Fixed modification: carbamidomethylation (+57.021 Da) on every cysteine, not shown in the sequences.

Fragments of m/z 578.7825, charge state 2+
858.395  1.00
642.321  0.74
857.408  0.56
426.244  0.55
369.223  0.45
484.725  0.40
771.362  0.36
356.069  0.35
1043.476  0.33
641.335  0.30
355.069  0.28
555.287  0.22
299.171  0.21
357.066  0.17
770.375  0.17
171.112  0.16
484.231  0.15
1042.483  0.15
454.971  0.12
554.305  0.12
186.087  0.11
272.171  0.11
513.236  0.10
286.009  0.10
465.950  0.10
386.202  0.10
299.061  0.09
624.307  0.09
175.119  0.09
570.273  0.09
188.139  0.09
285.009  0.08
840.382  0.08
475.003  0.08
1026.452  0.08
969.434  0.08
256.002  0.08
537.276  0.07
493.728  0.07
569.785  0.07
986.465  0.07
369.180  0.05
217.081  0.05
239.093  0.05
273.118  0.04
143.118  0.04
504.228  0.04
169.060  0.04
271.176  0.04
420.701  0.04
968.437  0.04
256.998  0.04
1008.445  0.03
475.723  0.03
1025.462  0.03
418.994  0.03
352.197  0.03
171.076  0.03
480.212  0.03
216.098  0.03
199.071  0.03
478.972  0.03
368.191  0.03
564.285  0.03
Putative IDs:
#1 LGQSESQ(deam)GPPR - 99%
Bonds covered: 10 of 10
Organism: Homo sapiens
Precursor neutral mass: 1155.550 Da
Matched peaks: 143.118 -> a2, 171.112 -> b2, 175.119 -> y1, 186.087 -> GQ internal, 199.071 -> SE-H2O internal, 216.098 -> QS internal, 217.081 -> SE internal, 271.176 -> a3, 272.171 -> y2, 273.118 -> GQS internal, 299.171 -> b3, 352.197 -> y3-NH3, 368.191 -> b4-H2O, 369.180 -> b4-NH3, 369.223 -> y3, 386.202 -> b4, 426.244 -> y4, 484.725 -> y9-H2O^2, 493.728 -> y9^2, 513.236 -> y10-H2O^2, 555.287 -> y5, 570.273 -> precursor-NH3^2, 624.307 -> y6-H2O, 642.321 -> y6, 771.362 -> y7, 840.382 -> y8-H2O, 858.395 -> y8, 968.437 -> y9-H2O, 969.434 -> y9-NH3, 1025.462 -> y10-H2O, 1026.452 -> y10-NH3, 1043.476 -> y10

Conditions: The material is from Homo sapiens. Digested with trypsin. Fragmentation was carried out by HCD.